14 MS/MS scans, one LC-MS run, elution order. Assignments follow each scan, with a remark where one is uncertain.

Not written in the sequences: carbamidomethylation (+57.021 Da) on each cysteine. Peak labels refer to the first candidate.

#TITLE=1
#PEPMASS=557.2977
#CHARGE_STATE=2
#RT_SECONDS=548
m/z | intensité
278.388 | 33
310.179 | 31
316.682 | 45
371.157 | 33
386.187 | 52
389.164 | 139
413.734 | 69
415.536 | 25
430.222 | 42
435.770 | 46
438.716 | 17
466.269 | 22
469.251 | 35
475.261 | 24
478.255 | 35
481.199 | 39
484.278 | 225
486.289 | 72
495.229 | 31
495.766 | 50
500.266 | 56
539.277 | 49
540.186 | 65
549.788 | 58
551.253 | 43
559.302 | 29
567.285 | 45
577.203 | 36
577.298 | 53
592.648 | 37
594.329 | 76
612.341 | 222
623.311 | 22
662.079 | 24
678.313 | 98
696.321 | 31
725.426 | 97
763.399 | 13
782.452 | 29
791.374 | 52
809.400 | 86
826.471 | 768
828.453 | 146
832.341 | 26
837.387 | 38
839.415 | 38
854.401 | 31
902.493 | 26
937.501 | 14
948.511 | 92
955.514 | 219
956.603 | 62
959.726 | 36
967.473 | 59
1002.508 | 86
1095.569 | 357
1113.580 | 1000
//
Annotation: 612.341: y5, 725.426: y6, 826.471: y7, 955.514: y8, 478.255: y8++, 389.164: b4, 854.401: b8, 967.473: b9, 466.269: y4-H2O, 594.329: y5-H2O, 937.501: y8-H2O, 469.251: y8-H2O++, 371.157: b4-H2O, 1113.580: precursor
Possible peptides: {"SAETIQSHIK": "99%"}
Explained intensity: 52%
Neutral mass: 1112.581 Da
Stretches of unproven order: S1-A2, Q6-H8

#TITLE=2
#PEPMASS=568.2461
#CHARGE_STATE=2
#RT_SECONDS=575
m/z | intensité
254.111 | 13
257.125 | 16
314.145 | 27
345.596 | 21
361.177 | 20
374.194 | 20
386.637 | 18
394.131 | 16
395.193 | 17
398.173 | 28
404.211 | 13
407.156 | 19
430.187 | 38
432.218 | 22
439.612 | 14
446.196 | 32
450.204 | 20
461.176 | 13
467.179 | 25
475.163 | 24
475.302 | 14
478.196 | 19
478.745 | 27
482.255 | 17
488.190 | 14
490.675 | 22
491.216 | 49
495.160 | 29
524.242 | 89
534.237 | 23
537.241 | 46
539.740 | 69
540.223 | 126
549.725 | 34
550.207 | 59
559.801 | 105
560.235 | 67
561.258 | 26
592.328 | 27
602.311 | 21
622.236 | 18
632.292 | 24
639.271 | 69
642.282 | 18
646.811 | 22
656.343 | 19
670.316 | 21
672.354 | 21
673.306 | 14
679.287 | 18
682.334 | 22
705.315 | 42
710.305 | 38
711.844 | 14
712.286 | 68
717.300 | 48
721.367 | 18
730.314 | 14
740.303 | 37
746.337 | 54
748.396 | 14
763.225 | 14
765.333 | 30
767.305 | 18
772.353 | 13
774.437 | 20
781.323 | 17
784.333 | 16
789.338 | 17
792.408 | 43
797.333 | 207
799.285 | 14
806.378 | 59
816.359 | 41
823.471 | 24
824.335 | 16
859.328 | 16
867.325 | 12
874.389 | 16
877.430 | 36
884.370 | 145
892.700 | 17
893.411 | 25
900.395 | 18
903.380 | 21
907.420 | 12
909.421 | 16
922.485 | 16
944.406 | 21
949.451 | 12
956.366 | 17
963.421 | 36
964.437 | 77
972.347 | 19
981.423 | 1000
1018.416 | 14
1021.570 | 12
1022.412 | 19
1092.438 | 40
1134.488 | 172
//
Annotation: 361.177: y3, 524.242: y4, 639.271: y5, 710.305: y6, 797.333: y7, 884.370: y8, 981.423: y9, 491.216: y9++, 539.740: y10++, 622.236: y5-NH3, 963.421: y9-H2O, 407.156: internal ADYG
Possible peptides: {"GPPSSADYGER": "99%"}
Explained intensity: 41%
Neutral mass: 1134.478 Da
Stretches of unproven order: G9-R11

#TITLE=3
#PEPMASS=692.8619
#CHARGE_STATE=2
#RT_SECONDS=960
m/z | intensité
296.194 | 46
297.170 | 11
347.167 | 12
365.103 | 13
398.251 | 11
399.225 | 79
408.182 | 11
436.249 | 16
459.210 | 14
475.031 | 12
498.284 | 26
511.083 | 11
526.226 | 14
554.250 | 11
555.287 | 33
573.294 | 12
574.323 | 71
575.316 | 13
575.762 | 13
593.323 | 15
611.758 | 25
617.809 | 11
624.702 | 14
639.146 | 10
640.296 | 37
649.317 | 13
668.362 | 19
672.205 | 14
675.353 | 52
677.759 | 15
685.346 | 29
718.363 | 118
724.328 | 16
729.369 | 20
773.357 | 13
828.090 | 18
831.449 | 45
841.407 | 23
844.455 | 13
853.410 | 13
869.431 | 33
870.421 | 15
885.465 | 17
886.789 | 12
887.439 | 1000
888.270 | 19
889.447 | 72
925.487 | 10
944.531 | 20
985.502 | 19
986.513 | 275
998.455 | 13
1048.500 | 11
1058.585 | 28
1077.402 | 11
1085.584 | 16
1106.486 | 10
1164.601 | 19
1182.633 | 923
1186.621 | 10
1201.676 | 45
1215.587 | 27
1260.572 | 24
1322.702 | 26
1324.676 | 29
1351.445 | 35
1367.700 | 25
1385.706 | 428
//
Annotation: 574.323: y5, 887.439: y8, 986.513: y9, 1085.584: y10, 1182.633: y11, 399.225: b4, 498.284: b5, 773.357: y7-NH3, 869.431: y8-H2O, 870.421: y8-NH3, 296.194: internal PVV, 640.296: internal PDTPTQ
Possible peptides: {"TTPVVPDTPTQTK": "90%"}
Explained intensity: 61%
Neutral mass: 1383.709 Da
Stretches of unproven order: P6-T8, P9-K13

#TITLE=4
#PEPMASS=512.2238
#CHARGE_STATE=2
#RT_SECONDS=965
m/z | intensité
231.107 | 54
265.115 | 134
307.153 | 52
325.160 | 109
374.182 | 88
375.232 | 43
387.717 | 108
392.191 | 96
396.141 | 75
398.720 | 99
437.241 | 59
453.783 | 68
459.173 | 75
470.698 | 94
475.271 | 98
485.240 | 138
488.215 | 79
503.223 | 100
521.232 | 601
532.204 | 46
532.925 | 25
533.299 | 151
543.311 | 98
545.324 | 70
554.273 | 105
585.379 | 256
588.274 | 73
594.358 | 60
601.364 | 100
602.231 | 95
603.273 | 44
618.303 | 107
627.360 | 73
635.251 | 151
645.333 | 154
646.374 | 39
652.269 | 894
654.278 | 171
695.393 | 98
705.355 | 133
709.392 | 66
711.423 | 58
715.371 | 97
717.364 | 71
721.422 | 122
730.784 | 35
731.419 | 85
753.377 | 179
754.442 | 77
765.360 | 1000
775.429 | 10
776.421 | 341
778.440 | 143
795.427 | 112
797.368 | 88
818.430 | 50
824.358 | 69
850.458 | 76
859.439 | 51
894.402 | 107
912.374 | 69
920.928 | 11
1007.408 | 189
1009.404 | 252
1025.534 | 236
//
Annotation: 392.191: y3, 521.232: y4, 652.269: y5, 765.360: y6, 894.402: y7, 503.223: b4, 635.251: y5-NH3, 374.182: y6-H2O++, 488.215: internal LMEN
Possible peptides: {"EELMENMK": "99%"}
Explained intensity: 36%
Neutral mass: 1022.433 Da
Stretches of unproven order: N6-K8

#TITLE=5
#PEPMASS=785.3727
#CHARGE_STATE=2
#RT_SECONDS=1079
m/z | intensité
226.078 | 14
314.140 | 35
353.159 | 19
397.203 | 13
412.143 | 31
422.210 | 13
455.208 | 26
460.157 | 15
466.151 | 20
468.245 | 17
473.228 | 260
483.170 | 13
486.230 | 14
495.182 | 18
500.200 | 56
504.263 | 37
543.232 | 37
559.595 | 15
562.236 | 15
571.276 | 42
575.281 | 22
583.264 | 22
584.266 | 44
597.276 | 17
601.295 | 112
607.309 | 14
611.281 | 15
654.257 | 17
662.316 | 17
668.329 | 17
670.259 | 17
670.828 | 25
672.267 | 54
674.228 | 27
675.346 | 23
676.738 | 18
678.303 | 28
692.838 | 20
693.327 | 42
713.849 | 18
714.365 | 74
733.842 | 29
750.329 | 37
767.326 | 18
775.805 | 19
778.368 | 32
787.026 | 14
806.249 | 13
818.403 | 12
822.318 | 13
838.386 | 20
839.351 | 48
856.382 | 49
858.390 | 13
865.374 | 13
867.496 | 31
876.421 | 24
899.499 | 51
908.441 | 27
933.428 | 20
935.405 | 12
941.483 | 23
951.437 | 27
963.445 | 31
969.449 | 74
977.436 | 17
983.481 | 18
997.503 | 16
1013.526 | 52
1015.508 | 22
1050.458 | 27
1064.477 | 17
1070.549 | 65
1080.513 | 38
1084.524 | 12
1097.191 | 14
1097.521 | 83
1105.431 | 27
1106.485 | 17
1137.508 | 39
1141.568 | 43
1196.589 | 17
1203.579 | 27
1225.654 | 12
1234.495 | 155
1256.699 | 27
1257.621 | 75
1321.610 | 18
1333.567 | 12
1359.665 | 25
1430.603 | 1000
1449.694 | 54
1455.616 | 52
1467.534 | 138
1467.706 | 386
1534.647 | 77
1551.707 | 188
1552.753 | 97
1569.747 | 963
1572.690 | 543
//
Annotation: 575.281: y5, 662.316: y6, 876.421: y8, 963.445: y9, 1137.508: y11, 607.309: b6, 908.441: b9, 858.390: y8-H2O, 473.228: y9-H2O++, 611.281: y12-NH3++, 1569.747: precursor
Possible peptides: {"AFLTSSSDVSASQNR": "90%"}
Explained intensity: 22%
Neutral mass: 1568.731 Da
Stretches of unproven order: A1-T4, D8-V9, A11-R15

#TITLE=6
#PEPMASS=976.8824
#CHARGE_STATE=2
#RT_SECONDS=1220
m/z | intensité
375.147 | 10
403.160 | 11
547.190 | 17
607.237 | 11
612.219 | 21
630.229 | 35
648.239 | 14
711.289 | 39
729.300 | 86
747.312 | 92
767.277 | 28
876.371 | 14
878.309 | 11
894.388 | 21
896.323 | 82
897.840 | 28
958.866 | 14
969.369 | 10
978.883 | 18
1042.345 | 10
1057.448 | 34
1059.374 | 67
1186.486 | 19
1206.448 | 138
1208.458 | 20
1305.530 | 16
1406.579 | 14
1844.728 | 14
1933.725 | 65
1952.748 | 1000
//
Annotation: 767.277: y6, 896.323: y7, 1059.374: y8, 1206.448: y9, 1305.530: y10, 1406.579: y11, 897.840: y15++, 547.190: b6, 648.239: b7, 747.312: b8, 894.388: b9, 1057.448: b10, 1186.486: b11, 878.309: y7-H2O, 1042.345: y8-NH3, 630.229: b7-H2O, 729.300: b8-H2O, 876.371: b9-H2O, 1952.748: precursor, 375.147: internal EGST
Possible peptides: {"SADEGSTVFYECECGNK": "90%"}
Explained intensity: 89%
Neutral mass: 1951.750 Da
Stretches of unproven order: S1-A2, D3-S6, C12-K17

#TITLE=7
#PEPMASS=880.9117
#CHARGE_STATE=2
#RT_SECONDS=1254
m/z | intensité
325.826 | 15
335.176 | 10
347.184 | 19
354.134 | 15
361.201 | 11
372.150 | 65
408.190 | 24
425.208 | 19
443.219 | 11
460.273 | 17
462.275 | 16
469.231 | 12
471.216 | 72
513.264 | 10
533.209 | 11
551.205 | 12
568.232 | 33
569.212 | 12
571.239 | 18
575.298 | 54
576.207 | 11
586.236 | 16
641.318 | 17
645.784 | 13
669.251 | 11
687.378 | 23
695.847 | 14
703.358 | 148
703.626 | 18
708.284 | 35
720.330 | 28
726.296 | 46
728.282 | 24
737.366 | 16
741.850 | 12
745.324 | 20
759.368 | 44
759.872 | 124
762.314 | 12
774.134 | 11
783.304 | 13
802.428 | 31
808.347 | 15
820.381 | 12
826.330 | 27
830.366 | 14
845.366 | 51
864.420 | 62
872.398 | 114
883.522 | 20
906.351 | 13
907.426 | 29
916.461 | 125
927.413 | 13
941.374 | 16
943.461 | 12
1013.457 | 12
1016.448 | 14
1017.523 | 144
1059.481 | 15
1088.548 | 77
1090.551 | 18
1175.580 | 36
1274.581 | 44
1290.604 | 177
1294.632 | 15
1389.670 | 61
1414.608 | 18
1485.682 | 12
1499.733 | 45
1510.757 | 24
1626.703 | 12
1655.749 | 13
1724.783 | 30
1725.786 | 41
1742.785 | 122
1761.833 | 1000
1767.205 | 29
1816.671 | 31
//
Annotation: 347.184: y3, 460.273: y4, 575.298: y5, 703.358: y6, 802.428: y7, 916.461: y8, 1017.523: y9, 1088.548: y10, 1175.580: y11, 1290.604: y12, 1389.670: y13, 759.368: y14++, 372.150: b3, 471.216: b4, 586.236: b5, 845.366: b8, 1485.682: b14, 1499.733: y14-H2O, 354.134: b3-H2O, 568.232: b5-H2O, 569.212: b5-NH3, 726.296: b7-H2O, 941.374: b9-H2O, 443.219: a4, 872.398: precursor-NH3++
Possible peptides: {"ENQVDSATNVQDLAEK": "99%"}
Explained intensity: 39%
Neutral mass: 1759.809 Da
Stretches of unproven order: E1-N2, E15-K16

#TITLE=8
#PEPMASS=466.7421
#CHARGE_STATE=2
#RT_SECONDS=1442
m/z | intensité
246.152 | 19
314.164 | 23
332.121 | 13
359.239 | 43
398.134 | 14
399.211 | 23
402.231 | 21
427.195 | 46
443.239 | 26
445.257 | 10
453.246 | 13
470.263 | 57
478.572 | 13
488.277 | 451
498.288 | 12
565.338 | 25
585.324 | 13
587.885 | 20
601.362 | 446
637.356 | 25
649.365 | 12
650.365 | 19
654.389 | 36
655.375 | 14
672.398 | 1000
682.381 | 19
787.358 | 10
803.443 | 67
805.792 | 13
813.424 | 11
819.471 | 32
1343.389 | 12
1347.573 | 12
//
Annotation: 246.152: y2, 359.239: y3, 488.277: y4, 601.362: y5, 672.398: y6, 803.443: y7, 402.231: y7++, 332.121: b3, 470.263: y4-H2O, 654.389: y6-H2O, 655.375: y6-NH3, 427.195: b4-H2O
Possible peptides: {"EMALELAR": "99%"}
Explained intensity: 86%
Neutral mass: 931.470 Da
Stretches of unproven order: A7-R8

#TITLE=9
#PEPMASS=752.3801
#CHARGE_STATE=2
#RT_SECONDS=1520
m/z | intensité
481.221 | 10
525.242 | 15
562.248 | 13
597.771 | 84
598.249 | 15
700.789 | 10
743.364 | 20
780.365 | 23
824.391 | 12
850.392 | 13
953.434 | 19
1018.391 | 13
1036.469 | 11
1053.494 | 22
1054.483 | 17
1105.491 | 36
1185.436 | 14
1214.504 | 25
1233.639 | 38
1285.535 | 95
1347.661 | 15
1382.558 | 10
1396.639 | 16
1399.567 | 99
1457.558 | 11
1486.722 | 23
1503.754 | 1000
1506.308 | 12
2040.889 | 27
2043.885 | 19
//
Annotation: 780.365: y6, 1233.639: y10, 1347.661: y11
Possible peptides: {"GVNPDKIDFEIEK": "90%"}
Explained intensity: 4%
Neutral mass: 1502.746 Da
Stretches of unproven order: G1-V2, P4-I7, D8-K13

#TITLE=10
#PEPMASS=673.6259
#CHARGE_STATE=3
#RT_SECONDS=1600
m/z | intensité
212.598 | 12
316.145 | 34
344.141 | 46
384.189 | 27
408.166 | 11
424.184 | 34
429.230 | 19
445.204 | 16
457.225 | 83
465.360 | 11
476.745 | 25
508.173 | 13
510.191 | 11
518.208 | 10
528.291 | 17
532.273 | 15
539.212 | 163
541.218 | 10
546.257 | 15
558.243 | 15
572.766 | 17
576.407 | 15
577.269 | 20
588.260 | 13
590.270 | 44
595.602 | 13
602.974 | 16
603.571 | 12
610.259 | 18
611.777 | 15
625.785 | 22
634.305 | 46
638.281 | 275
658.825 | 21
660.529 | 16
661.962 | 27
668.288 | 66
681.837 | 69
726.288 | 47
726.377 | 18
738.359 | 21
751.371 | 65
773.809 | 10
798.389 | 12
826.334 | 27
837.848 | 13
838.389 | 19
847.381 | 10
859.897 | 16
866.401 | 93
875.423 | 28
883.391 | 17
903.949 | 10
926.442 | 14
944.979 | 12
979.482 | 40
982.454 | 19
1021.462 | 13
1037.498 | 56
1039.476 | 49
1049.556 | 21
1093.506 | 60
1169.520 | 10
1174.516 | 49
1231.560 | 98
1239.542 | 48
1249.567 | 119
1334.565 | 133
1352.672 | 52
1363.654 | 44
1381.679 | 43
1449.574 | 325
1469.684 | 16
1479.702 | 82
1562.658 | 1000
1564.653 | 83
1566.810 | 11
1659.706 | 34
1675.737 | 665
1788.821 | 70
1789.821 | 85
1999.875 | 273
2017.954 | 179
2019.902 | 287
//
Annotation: 1174.516: y10, 1449.574: y12, 1562.658: y13, 1675.737: y14, 1788.821: y15, 344.141: b3, 457.225: b4, 316.145: a3, 429.230: a4, 1789.821: y15 iso1
Possible peptides: {"DDIILDCGNEHFANTER": "90%"}
Explained intensity: 42%
Neutral mass: 2017.856 Da
Stretches of unproven order: D6-C7, G8-R17

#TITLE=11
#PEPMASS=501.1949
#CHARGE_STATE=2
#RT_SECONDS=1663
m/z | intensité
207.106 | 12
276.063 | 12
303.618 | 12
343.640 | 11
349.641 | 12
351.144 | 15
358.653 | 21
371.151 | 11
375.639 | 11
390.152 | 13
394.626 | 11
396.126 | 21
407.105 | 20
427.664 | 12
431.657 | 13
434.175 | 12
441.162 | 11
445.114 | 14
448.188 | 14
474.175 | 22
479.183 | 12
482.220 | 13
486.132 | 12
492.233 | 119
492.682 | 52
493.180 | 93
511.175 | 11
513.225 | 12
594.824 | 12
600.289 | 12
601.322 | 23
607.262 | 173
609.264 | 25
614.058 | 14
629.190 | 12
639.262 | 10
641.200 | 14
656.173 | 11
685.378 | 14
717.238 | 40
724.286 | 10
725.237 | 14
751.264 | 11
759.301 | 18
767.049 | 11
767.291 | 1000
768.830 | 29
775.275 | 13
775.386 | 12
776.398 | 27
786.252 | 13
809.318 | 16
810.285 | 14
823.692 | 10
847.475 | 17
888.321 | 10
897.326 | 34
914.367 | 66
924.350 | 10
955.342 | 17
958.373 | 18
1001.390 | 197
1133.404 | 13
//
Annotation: 492.233: y3, 607.262: y4, 767.291: y5, 914.367: y6, 641.200: b5, 375.639: y5-NH3++, 897.326: y6-NH3, 492.682: precursor-NH3++, 1001.390: precursor, 276.063: internal CD, 407.105: internal CDM
Possible peptides: {"SFCDMWR": "99%"}
Explained intensity: 67%
Neutral mass: 1000.375 Da
Stretches of unproven order: W6-R7

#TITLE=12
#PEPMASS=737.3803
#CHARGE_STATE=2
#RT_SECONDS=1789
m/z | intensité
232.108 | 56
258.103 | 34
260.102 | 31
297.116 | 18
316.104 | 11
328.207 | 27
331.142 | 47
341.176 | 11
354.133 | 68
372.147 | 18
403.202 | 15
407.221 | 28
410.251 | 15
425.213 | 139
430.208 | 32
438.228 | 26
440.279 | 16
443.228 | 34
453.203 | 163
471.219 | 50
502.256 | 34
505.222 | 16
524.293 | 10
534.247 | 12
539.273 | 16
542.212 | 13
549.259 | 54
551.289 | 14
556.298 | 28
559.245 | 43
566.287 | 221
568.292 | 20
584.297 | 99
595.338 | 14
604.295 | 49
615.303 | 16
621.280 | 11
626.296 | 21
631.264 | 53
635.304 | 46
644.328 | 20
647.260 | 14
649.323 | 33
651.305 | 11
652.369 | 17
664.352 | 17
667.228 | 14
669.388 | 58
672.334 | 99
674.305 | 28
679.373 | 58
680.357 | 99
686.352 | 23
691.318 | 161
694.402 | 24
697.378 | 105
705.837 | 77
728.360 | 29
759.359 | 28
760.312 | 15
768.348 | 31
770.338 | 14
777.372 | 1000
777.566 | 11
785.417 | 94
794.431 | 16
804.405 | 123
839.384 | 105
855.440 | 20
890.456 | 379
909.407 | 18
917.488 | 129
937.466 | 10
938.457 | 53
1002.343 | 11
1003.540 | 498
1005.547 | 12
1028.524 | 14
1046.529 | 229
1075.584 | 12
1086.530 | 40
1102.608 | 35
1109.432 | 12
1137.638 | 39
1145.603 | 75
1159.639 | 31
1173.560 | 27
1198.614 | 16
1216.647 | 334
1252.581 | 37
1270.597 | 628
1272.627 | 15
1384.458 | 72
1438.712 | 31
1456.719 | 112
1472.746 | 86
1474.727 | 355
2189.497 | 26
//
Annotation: 551.289: y4, 777.372: y6, 890.456: y7, 1003.540: y8, 1102.608: y9, 1159.639: y10, 1216.647: y11, 258.103: b2, 372.147: b4, 471.219: b5, 584.297: b6, 697.378: b7, 794.431: b8, 1198.614: b11, 534.247: y4-NH3, 759.359: y6-H2O, 664.352: y12-NH3++, 297.116: b3-H2O, 354.133: b4-H2O, 453.203: b5-H2O, 566.287: b6-H2O, 679.373: b7-H2O, 680.357: b7-NH3, 669.388: a7, 728.360: precursor-H2O++, 631.264: internal PEQFE
Possible peptides: {"EQGGVLLPEQFEK": "99%"}
Explained intensity: 47%
Neutral mass: 1472.746 Da
Stretches of unproven order: E1-Q2, Q10-F11, E12-K13
Probable co-eluting peptide: CVAVEIISVDEGGK (2+), giving 331.142: b3, 430.208: b4, 505.222: y5, 672.334: b6, 691.318: y7, 785.417: b7, 804.405: y8, 917.488: y9, 1046.529: y10, 1145.603: y11

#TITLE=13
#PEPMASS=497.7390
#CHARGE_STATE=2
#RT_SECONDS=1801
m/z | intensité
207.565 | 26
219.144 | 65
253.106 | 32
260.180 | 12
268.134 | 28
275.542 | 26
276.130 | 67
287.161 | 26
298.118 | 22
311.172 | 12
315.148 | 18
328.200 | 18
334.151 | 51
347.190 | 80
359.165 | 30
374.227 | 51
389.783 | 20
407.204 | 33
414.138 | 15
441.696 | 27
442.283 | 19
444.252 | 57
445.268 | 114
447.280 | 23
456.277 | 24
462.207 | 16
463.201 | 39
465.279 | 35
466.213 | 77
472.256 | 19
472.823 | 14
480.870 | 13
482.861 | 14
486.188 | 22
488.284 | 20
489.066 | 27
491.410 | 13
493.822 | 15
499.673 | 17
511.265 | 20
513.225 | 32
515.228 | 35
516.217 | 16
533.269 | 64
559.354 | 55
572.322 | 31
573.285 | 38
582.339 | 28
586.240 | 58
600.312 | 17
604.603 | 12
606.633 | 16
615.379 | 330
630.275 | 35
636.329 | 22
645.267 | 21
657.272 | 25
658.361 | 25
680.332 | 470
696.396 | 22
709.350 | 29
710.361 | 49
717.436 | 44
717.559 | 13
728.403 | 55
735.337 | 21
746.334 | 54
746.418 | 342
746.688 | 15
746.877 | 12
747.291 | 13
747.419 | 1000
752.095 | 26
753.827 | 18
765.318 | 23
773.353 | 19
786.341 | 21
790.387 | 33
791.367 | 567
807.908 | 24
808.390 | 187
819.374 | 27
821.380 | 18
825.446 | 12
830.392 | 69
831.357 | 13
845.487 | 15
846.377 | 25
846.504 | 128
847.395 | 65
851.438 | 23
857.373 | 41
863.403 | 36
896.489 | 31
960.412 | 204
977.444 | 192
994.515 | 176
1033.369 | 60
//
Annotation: 347.190: y3, 533.269: y4, 680.332: y5, 808.390: y6, 315.148: b2, 462.207: b3, 790.387: y6-H2O, 791.367: y6-NH3, 298.118: b2-NH3, 630.275: b4-H2O, 831.357: b6-NH3
Possible peptides: {"WQFWAEK": "85%", "none of these": "15%"}
Explained intensity: 24%
Neutral mass: 993.463 Da
Stretches of unproven order: A5-K7

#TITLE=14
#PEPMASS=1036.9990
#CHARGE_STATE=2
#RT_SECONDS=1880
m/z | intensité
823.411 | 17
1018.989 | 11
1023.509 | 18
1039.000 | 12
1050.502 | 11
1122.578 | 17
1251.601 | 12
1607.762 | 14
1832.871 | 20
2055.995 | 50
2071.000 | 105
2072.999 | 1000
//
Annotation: 1023.509: y9, 1122.578: y10, 1050.502: b10, 1251.601: b12
Possible peptides: {"LQGTSTAYEVNSFLTQEGK": "60%", "none of these": "40%"}
Neutral mass: 2071.983 Da

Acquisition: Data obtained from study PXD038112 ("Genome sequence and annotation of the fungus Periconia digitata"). Sampled organism(s): Periconia digitata. Conditions of this sample: strain: Y3 (CNCM I-4278); material: mycelium. Proteins were cut into peptides with trypsin. Measurements were performed with timsTOF Pro as the instrument.